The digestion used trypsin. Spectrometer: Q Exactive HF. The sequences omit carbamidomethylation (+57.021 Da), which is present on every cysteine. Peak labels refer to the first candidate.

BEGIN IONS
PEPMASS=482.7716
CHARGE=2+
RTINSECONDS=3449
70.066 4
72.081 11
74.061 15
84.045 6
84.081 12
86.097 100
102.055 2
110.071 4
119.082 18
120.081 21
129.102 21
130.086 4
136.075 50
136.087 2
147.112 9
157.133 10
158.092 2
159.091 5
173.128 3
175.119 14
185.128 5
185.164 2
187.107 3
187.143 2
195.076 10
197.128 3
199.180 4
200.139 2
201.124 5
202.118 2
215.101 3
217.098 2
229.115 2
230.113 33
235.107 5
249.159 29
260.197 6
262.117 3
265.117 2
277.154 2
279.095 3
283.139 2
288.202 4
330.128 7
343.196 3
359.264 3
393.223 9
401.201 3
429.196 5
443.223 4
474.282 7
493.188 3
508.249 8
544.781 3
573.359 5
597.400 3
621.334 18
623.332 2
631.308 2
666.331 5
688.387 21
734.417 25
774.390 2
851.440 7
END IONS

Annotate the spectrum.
{"y1": 147.112, "y2": 260.197, "y3": 359.264, "y5": 573.359, "y6": 688.387, "b2": 277.154, "y1-18": 129.102, "y1-17": 130.086, "a2": 249.159, "int DV-28": 187.107, "int DV": 215.101, "int YD": 279.095, "int DVD": 330.128, "int DVDV": 429.196, "int YDVD": 493.188, "imm. V": 72.081, "imm. K-17": 84.081, "imm. L/I": 86.097, "imm. Y": 136.075}

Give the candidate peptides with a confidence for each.
- LYDVDVLK 0.99

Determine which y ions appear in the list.
y1, y2, y3, y5 and y6.

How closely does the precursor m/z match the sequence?
The mass error is +1.0 ppm, as the calculated m/z is 482.7711.

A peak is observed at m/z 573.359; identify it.
The peak at m/z 573.359 comes from y5, that is, the last 5 residues (VDVLK), charge 1+.